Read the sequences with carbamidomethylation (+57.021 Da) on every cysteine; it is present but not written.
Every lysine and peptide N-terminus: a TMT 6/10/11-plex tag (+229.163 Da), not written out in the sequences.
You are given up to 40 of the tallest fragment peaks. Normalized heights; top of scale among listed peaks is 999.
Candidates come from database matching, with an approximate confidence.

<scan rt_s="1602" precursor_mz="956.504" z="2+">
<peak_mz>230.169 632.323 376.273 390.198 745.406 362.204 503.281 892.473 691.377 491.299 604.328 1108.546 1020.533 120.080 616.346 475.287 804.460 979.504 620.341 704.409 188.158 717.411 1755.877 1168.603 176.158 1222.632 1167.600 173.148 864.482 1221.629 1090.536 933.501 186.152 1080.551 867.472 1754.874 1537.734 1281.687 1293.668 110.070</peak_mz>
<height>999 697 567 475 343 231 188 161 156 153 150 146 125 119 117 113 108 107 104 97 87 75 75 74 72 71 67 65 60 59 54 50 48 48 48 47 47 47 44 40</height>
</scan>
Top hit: CLELFSELAEDK
How sure: 99%
Modified residues: only the fixed ones | Calculated monoisotopic mass: 1911.0065 Da | Matched intensity: 87% | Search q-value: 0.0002 | Stretches of unproven order: none
Fragment annotation:
immonium F 120.080
intact tag 230.169
a1 362.204
y1 376.273
b1 390.198
a2 475.287
y2 491.299
b2 503.281
a3 604.328
y3 620.341
b3 632.323
y4 691.377
a4 717.411
b4 745.406
y5 804.460
a5 864.482
b5 892.473
y6 933.501
b6 979.504
y7 1020.533
a7 1080.551
b7-H2O 1090.536
b7 1108.546
y8 1167.600
y8 M+1 1168.603
b8 1221.629
b8 M+1 1222.632

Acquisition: Protease for the digest: trypsin. Fragmentation was done with HCD.